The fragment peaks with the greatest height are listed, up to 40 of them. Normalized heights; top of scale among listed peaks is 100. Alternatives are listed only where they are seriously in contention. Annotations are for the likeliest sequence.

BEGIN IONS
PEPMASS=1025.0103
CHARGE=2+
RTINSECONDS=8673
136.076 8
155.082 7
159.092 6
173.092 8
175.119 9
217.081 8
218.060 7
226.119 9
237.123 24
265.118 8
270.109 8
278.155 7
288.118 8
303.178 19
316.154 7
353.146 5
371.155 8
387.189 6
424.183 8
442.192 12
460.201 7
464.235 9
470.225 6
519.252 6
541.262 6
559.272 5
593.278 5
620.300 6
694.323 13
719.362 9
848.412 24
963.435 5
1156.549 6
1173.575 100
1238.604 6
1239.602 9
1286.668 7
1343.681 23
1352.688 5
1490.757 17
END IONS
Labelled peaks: 155.082 is b2-H2O | 173.092 is b2 | 175.119 is y1 | 217.081 is internal SE | 226.119 is b3-H2O | 270.109 is internal ASE-H2O | 288.118 is internal ASE | 303.178 is y2 | 387.189 is internal ASEV | 442.192 is b5-H2O | 460.201 is b5 | 519.252 is y4 | 541.262 is b6-H2O | 559.272 is b6 | 620.300 is y5 | 719.362 is y6 | 848.412 is y7 | 963.435 is y8 | 1156.549 is y10-NH3 | 1173.575 is y10 | 1286.668 is y11 | 1343.681 is y12 | 1490.757 is y13
Hits:
- ATASEVFGIPLDEVTSEQR | almost certain, 99%
Elemental formula: C88H141N23O33 | Calculated mass: 2048.0062 Da | Error: -0.1 ppm | From protein: DNA polymerase I (polA, B4EZ66) | Location: 739-757 | Species: Proteus mirabilis | Precursor neutral mass: 2048.006 Da
Likely also present: TYGC(+57.02)GSAIASSSLVTEWMK [z=2] - 265.118 is b2 | 278.155 is y2 | 464.235 is y3 | 593.278 is y4 | 694.323 is y5 | 1238.604 is y11

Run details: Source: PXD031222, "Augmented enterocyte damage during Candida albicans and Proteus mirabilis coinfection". Organisms in this study: Candida albicans and Proteus mirabilis HI4320. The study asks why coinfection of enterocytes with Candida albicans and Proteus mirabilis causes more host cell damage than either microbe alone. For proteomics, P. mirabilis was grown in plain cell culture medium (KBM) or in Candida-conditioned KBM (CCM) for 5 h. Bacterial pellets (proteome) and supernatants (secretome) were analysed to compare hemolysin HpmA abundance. Conditions of this sample: strain: HI4320; medium: KBM cell culture medium; treatment: none (unconditioned medium); time: 5 h. Proteolysis: trypsin. The experiment used Q Exactive HF as its mass spectrometer.